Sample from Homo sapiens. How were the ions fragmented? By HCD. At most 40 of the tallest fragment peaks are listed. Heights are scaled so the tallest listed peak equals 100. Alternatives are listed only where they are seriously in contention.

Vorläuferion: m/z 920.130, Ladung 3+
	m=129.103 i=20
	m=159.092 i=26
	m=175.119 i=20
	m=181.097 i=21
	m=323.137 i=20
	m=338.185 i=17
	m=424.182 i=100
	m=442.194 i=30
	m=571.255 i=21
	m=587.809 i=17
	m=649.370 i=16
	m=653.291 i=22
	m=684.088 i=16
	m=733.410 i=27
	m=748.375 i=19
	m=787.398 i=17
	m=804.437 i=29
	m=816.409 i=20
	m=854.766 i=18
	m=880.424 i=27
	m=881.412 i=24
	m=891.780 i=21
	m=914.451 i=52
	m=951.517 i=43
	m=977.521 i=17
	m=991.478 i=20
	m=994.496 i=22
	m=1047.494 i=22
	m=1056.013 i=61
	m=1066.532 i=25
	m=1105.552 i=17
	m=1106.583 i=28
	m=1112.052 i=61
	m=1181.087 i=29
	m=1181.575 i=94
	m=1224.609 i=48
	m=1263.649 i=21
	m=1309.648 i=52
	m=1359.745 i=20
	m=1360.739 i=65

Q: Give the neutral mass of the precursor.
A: Multiplying (m/z − 1.00728) by 3 gives a neutral mass of 2757.368 Da.

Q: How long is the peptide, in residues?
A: Length: 24 residues.

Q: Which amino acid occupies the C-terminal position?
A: Arginine (R).

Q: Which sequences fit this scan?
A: PTLSHIQEAQSAWKDDFALNSMLR [near certain]

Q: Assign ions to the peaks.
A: {"159.09": "Imm-W", "175.12": "y(1)", "181.10": "b(2)-H2O", "338.19": "internal-LSH", "649.37": "b(6)", "733.41": "y(6)", "748.38": "y(12)^2+", "787.40": "y(7)-NH3", "804.44": "y(7)", "914.45": "precursor-NH3^3+", "951.52": "y(8)", "977.52": "b(9)", "991.48": "y(17)^2+", "1066.53": "y(9)", "1105.55": "b(10)", "1112.05": "y(19)^2+", "1181.58": "y(10)", "1263.65": "b(12)", "1309.65": "y(11)"}

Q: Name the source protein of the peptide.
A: Probable splicing factor YJU2B (YJU2B, P13994), residues 164 to 187.

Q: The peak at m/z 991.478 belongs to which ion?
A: At m/z 991.478 the ion is y(17)^2+, which denotes the last 17 residues (EAQSAWKDDFALNSMLR), charge 2+.

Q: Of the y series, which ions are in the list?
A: y1, y6, y7, y8, y9, y10, y11, y12, y17 and y19.

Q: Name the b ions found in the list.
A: b6, b9, b10 and b12.